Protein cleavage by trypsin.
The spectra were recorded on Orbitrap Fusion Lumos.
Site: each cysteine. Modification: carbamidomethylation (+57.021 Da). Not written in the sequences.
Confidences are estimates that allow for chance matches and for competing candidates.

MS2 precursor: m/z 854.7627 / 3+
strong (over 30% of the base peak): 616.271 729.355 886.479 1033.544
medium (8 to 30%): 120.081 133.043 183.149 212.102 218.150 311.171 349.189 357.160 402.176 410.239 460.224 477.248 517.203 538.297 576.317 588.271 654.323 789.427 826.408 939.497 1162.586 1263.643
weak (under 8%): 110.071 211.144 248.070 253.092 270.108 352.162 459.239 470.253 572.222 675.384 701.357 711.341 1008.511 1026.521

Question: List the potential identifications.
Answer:
#1 TYHDVIPISCLTEFPNVVQMAK	0.99

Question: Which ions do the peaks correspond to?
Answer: 110.071 imm. H, 120.081 imm. F, 133.043 imm. C(cam), 183.149 int. IP-CO, 211.144 int. IP, 212.102 int. PN, 218.150 y2, 248.070 int. SC, 253.092 int. HD, 311.171 int. PNV, 349.189 y3, 352.162 int. HDV, 402.176 b3, 410.239 int. PNVV, 459.239 y4-H2O, 460.224 y4-NH3, 470.253 b8++, 477.248 y4, 517.203 b4, 538.297 int. PNVVQ, 576.317 y5, 616.271 b5, 675.384 y6, 701.357 a6, 711.341 b6-H2O, 729.355 b6, 789.427 y7, 826.408 b7, 886.479 y8, 939.497 b8, 1008.511 b9-H2O, 1026.521 b9, 1033.544 y9, 1162.586 y10, 1263.643 y11

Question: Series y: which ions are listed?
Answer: y2, y3, y4, y5, y6, y7, y8, y9, y10 and y11.

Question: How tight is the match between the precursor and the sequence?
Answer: Calculated m/z 854.7625 implies an error of +0.2 ppm.

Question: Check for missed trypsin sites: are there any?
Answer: No.

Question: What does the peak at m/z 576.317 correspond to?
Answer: The ion at m/z 576.317 is y5, corresponding to the last 5 residues (VQMAK), charge 1+.